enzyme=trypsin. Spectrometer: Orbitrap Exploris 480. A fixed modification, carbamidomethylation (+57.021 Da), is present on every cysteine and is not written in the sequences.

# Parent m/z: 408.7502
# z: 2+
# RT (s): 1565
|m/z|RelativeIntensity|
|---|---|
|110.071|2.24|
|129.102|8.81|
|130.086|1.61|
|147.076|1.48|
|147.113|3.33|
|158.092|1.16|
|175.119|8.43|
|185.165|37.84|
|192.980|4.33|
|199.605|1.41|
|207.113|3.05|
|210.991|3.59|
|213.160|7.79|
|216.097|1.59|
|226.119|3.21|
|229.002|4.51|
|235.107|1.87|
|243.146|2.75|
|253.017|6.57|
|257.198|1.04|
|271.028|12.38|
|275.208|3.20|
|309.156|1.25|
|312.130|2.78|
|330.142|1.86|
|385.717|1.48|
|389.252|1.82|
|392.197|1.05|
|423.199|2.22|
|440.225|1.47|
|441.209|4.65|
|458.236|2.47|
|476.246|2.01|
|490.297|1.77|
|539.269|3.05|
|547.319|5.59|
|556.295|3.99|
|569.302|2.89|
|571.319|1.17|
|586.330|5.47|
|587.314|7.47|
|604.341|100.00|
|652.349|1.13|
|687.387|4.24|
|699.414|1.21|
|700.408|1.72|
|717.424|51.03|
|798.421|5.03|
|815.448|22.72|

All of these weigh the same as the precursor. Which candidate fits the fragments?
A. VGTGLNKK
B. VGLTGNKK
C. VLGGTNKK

C, peptide VLGGTNKK.

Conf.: 99%
Assigned peaks: y1-18 = 129.102, y1-17 = 130.086, y1 = 147.113, a2 = 185.165, b2 = 213.160, internal TN = 216.097, internal NK = 243.146, y2-18 = 257.198, y2 = 275.208, internal GGTN = 330.142, y3 = 389.252, y4 = 490.297, y5 = 547.319, y6-18 = 586.330, y6-17 = 587.314, y6 = 604.341, y7-18 = 699.414, y7 = 717.424